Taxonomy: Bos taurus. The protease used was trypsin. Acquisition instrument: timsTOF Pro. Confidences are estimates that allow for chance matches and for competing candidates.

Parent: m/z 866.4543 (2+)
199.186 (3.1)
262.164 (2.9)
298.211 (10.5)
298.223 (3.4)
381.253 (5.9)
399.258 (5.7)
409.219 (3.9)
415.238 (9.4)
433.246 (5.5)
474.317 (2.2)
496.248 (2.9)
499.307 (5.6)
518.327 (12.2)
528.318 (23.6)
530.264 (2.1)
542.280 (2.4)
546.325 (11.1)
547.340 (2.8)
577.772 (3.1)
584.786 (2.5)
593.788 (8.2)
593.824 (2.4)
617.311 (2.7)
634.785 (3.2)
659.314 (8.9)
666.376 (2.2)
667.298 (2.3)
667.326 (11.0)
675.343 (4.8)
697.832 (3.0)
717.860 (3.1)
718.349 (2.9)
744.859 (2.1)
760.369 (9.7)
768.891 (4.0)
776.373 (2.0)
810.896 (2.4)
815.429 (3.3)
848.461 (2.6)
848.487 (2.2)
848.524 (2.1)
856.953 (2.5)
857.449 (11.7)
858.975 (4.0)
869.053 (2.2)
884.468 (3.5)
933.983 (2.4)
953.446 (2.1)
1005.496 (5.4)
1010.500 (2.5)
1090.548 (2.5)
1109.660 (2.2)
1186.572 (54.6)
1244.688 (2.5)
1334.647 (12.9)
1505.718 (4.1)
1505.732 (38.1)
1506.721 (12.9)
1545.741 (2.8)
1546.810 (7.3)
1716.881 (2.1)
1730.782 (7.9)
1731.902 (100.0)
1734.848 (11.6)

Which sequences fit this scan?
1. LIATFPDTLTYSAYR	secure

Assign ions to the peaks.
{"precursor": 1731.902, "y10": 1186.572, "y13": 1505.732, "b5-H2O": 528.318, "precursor-H2O++": 857.449, "b5": 546.325, "y11++": 667.326, "b3": 298.211, "y6": 760.369, "y5": 659.314, "y10++": 593.788, "b4-H2O": 381.253, "b4": 399.258, "internal-IATF": 433.246, "y3": 409.219, "y12++": 717.860, "y4": 496.248, "y10-H2O++": 584.786, "y13-NH3++": 744.859}

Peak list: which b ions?
b3, b4 and b5.

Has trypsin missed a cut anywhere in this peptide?
It has none.

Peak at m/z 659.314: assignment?
The peak at m/z 659.314 is y5: the last 5 residues (YSAYR), charge 1+.